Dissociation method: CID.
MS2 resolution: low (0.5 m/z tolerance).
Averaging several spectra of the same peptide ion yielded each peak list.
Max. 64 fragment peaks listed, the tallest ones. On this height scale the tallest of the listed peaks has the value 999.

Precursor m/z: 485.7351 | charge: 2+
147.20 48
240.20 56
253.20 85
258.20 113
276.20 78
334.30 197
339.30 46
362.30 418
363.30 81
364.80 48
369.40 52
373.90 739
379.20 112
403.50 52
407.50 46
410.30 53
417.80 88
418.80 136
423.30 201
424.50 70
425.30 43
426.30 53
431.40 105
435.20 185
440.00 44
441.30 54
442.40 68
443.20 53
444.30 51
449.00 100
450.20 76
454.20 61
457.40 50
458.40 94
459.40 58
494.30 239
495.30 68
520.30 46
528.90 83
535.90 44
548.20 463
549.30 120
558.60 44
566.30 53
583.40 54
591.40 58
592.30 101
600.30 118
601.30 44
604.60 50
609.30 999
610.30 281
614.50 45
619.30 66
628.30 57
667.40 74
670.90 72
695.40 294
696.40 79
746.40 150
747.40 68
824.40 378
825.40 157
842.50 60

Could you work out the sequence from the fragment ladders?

Precursor neutral mass is 969.456 Da (m/z 485.7351, charge state 2+).

From the C-terminus, the y series, with water plus one proton (19.018) as its origin:
y1 147.20: +128.18 = K/Q
y2 276.20: +129.00 = E
y3 423.30: +147.10 = F
y4 494.30: +71.00 = A
y5 609.30: +115.00 = D
y6 746.40: +137.10 = H
Interval from the last y ion to the full peptide (MH+): 224.06 = possibly H + S

The b ladder begins at 1.007 (a proton) and is read from the N-terminus:
b? 362.30: +361.29 = a gap, left open
b? 548.20: +185.90 = possibly W, or A + D, or E + G, or S + V
b? 695.40: +147.20 = F
b? 824.40: +129.00 = E
Subtracting water and the last b ion from MH+: 128.05 = K/Q

Sequence with mass gaps: (224.06 Da)HDAFE(K/Q).

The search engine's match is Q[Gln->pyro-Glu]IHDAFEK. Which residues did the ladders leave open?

The gap of 224.06 is Q[Gln->pyro-Glu]I, calculated 224.116.
Calculated mass 969.456 Da; observed 969.456 Da.

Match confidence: confident
Fragment matches: y_5 at 609.30 | y_6++ at 373.90 | b_5 at 548.20 | b_3 at 362.30 | b_7 at 824.40 | b_6 at 695.40 | y_5 isotope at 610.30 | y_4 at 494.30 | y_3 at 423.30 | a_3 at 334.30 | b_7 isotope at 825.40 | y_6 at 746.40 | b_5 isotope at 549.30 | y_2-H2O at 258.20 | y_5-NH3 at 592.30 | b_3 isotope at 363.30 | b_6 isotope at 696.40 | y_2 at 276.20 | a_6 at 667.40 | y_4 isotope at 495.30 | y_6 isotope at 747.40 | y_7-NH3 at 842.50 | y_5-H2O at 591.40 | y_1 at 147.20 | a_5 at 520.30